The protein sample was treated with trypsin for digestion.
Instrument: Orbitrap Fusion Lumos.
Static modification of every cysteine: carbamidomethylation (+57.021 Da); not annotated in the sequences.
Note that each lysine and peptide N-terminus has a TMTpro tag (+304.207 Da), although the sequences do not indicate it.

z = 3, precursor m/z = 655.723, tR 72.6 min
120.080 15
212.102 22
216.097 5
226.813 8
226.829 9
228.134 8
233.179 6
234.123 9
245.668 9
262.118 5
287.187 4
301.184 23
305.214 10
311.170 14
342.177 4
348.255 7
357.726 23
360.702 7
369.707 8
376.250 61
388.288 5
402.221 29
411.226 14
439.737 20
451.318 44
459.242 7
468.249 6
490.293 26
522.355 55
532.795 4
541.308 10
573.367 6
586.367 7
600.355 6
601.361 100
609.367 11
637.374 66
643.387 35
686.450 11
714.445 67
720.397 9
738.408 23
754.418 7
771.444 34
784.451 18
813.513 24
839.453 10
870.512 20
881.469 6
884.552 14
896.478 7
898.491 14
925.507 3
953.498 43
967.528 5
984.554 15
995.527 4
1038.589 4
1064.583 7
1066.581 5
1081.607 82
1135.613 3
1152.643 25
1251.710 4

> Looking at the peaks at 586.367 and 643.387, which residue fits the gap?
The gap amounts to 57.020; the matching residue is glycine (G) at residue mass 57.021.

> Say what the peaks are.
y5	586.367
y6	643.387
y7	771.444
y8	870.512
y9	984.554
y10	1081.607
y10++	541.308
y11	1152.643
y12	1251.710
b1	376.250
b3	601.361
b4	714.445
b5	813.513
b6	884.552
y7-NH3	754.418
y9-NH3	967.528
y10-NH3	1064.583
y10-NH3++	532.795
y11-NH3	1135.613
a1	348.255
a3	573.367
a4	686.450
internal-PN	212.102
internal-VQ	228.134
internal-PNV	311.170
internal-NVQ	342.177
whole tag	305.214

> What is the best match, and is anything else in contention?
APQLVAPNVQGGLQLR (99%)

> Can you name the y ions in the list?
y5, y6, y7, y8, y9, y10, y11 and y12.

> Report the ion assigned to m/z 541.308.
mz=541.308; ion=y10++; description=the last 10 residues (PNVQGGLQLR), charge 2+